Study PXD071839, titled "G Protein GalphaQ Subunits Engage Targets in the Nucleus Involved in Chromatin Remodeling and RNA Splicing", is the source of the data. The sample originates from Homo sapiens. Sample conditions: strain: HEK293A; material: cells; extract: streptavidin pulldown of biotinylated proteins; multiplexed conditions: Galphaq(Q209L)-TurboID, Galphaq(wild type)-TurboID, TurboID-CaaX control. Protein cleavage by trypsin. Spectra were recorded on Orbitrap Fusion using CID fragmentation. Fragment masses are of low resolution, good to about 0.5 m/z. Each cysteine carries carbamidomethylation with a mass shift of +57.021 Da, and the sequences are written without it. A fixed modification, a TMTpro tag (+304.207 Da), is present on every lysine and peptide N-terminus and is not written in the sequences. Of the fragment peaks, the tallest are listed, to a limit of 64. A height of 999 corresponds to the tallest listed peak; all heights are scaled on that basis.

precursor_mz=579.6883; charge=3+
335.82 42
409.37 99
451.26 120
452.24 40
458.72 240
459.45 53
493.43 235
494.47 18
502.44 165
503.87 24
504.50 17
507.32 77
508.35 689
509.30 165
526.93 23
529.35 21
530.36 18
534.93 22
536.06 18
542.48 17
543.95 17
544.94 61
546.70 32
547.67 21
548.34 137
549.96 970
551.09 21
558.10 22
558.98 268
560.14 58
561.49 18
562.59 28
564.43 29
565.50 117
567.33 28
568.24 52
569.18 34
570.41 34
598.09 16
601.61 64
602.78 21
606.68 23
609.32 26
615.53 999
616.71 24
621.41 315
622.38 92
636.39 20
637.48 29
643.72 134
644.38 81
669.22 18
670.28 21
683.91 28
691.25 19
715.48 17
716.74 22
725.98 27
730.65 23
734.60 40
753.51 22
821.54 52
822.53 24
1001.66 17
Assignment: VEHFVSILGK (confidence 0.99)
Modified residues: only the fixed ones
Elemental formula: C69[13C]14H135N15[15N]4O20
Intensity explained: 75%
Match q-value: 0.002
Protein match: Volume-regulated anion channel subunit LRRC8D (LRRC8D, Q7L1W4)
Residues: 193-202
Organism: Homo sapiens
Neutral mass: 1736.043 Da
Order taken from the database: V1-H3
Fragment matches:
- 409.37: b4^2
- 451.26: y1
- 452.24: y1+i
- 458.72: b5^2
- 493.43: b6-H2O^2
- 502.44: b6^2
- 508.35: y2
- 509.30: y2+i
- 549.96: b7-H2O^2
- 558.98: b7^2
- 615.53: b8^2
- 621.41: y3
- 622.38: y3+i
- 643.72: b9^2
- 670.28: b3
- 734.60: y4
- 821.54: y5
- 822.53: y5+i